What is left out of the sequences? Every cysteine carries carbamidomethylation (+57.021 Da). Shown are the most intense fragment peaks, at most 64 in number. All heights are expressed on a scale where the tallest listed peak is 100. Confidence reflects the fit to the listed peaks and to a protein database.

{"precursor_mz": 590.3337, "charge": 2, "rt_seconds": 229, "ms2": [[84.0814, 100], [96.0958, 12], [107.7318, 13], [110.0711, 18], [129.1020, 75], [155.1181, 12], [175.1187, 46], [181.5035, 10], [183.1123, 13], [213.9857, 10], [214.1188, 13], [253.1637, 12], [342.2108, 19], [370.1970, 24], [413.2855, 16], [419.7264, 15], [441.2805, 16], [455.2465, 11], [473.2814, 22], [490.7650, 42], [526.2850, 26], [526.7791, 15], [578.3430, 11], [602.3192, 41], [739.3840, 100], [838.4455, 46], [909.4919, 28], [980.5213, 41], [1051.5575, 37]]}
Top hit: KAAAVHENALR, 99%
Mods: none | Calculated monoisotopic mass: 1178.6520 Da | Share of listed intensity explained: 83% | Taxon: Aspergillus brasiliensis | Precursor neutral mass: 1178.653 Da | Stretches of unproven order: N8-L10
Explained peaks: 84.0814 imm. K-NH3; 110.0711 imm. H; 175.1187 y1; 183.1123 b2-NH3; 214.1188 int(AAA); 253.1637 b3-H2O; 342.2108 b4; 370.1970 y6^2; 413.2855 a5; 419.7264 y7^2; 441.2805 b5; 455.2465 y8^2; 473.2814 y4; 490.7650 y9^2; 526.2850 y10^2; 578.3430 b6; 602.3192 y5; 739.3840 y6; 838.4455 y7; 909.4919 y8; 980.5213 y9; 1051.5575 y10

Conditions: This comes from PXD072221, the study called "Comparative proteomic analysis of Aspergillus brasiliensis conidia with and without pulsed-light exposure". Sample source (organism): Aspergillus brasiliensis CBS 101740. The sample: strain: CBS 101740; material: conidia; treatment: pulsed light; dose: 1.24 J/cm2. The peptides result from digestion with trypsin. Acquired on Q Exactive HF.